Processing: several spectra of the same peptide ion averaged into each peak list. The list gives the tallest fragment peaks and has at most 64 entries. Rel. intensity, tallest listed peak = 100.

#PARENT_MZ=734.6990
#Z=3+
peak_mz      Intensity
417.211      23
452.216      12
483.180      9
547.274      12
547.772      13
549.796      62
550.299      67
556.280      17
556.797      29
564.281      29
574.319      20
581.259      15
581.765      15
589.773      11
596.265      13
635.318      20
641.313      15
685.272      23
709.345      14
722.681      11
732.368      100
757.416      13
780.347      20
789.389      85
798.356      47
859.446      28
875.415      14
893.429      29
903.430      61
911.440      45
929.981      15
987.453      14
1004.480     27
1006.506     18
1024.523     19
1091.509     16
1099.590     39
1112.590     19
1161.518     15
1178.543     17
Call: TTYGFDILLSSTNGPAFNAGR - 0.99
Elemental formula: C98H148N26O32; Monoisotopic mass: 2201.0753 Da; Matched intensity: 63%; Order taken from the database: T1-D6, N18-R21
Explained peaks: y4 at 417.21; y5 at 564.28; y6 at 635.32; y7 at 732.37; y8 at 789.39; y9 at 903.43; y9²⁺ at 452.22; y10 at 1004.48; y11 at 1091.51; y12 at 1178.54; y12²⁺ at 589.77; b6 at 685.27; b7 at 798.36; b8 at 911.44; b9 at 1024.52; y10-NH3 at 987.45; y12-NH3 at 1161.52; y12-NH3²⁺ at 581.26; b7-H2O at 780.35; b8-H2O at 893.43; b9-H2O at 1006.51; int. YGFD at 483.18; y12-NH3²⁺ M+1 at 581.77

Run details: The biological source of the sample is Zea mays. The experiment used CID for fragmentation.